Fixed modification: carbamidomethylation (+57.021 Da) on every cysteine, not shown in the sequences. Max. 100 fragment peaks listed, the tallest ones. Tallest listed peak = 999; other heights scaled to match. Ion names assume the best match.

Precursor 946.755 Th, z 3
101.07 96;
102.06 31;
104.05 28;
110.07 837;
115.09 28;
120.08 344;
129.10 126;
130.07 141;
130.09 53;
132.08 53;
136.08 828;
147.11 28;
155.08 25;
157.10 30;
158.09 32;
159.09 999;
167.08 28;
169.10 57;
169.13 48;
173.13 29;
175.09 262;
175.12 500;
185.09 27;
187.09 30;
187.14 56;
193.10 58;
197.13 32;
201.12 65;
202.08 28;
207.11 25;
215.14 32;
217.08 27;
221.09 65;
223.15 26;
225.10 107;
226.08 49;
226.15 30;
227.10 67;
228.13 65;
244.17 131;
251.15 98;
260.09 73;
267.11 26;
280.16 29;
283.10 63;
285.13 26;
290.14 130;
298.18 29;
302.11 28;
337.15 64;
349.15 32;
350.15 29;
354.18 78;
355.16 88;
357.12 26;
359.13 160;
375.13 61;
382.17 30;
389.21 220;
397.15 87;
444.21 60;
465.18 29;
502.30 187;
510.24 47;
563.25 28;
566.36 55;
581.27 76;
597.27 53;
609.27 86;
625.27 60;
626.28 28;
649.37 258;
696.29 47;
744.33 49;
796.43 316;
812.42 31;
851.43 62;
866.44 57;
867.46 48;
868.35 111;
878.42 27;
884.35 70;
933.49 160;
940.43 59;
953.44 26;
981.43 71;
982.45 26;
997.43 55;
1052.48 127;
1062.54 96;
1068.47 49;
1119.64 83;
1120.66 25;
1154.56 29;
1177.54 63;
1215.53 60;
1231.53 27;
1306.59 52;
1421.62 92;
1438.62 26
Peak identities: immonium W (159.09), immonium H (110.07), immonium Y (136.08), y1 (175.12), immonium F (120.08), y6 (796.43), y5 (649.37), y3 (389.21), y4 (502.30), y7 (933.49), y2 (290.14), int. HS (225.10), int. LH (251.15), y8 (1062.54), y11 (1421.62), int. HSGD (397.15), int. SGD (260.09), b8 (884.35), y9 (1177.54), b3 (375.13), b5 (625.27), b9 (997.43), a5 (597.27), y10 (1306.59), b10 (1068.47), y1-NH3 (158.09), immonium E (102.06), int. YWD (465.18), int. YW (350.15), int. WD (302.11), b11 (1231.53), int. EH (267.11), int. HF (285.13), int. LH-CO (223.15), b3-H2O (357.12)
Sequence: DGW[+15.9949]LHSGDIAYWDEDEHFFIVDR [very low]; else DGWLHSGDIAYW[+15.9949]DEDEHFFIVDR [very low]; else DGWLH[+15.9949]SGDIAYWDEDEHFFIVDR [very low]; else DGWLH[+15.9949]SGDLAYWDEDEHFFIVDR [very low]
Neutral mass: 2837.243 Da

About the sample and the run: The peptides come from proteins digested with trypsin. Peptides were fragmented with HCD and the spectra were recorded on Q Exactive.